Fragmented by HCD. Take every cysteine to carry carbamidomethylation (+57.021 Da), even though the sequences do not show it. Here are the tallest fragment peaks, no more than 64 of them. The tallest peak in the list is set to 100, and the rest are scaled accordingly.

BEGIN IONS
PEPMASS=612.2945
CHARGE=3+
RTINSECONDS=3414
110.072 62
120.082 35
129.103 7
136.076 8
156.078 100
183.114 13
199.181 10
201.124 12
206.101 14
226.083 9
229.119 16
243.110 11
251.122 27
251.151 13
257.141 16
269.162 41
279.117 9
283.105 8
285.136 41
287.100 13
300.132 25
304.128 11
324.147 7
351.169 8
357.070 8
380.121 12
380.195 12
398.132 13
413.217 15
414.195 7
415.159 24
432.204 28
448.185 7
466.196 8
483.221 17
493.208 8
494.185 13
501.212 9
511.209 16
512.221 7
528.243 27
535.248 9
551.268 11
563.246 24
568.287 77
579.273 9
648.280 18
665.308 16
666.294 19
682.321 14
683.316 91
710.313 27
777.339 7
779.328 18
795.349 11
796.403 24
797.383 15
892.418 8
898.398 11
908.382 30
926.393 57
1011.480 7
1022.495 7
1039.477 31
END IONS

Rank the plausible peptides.
MFFHFSEILDGNQLH
Confidence in the match: near certain

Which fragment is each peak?
y1 156.078 | y2 269.162 | y5 568.287 | y6 683.316 | y7 796.403 | b2 279.117 | b4 563.246 | b5 710.313 | b7 926.393 | b8 1039.477 | y2-18 251.151 | y3-17 380.195 | y6-18 665.308 | y6-17 666.294 | b7-18 908.382 | a2 251.122 | a4 535.248 | a5 682.321 | a7 898.398 | a8 1011.480 | int(LD-28) 201.124 | int(LD) 229.119 | int(NQ) 243.110 | int(FH-28) 257.141 | int(FH) 285.136 | int(DGN) 287.100 | int(GNQ) 300.132 | int(GNQL) 413.217 | int(DGNQ) 415.159 | int(FFH) 432.204 | int(HFSE) 501.212 | int(FFHF) 579.273 | imm. H 110.072 | imm. F 120.082

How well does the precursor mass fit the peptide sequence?
The theoretical m/z is 612.2909, which gives an error of +5.9 ppm.

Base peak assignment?
The annotation at m/z 156.078 is y1, which stands for the last residue (H), charge 1+.

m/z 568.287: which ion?
m/z 568.287 is identified as y5, representing the last 5 residues (GNQLH), charge 1+.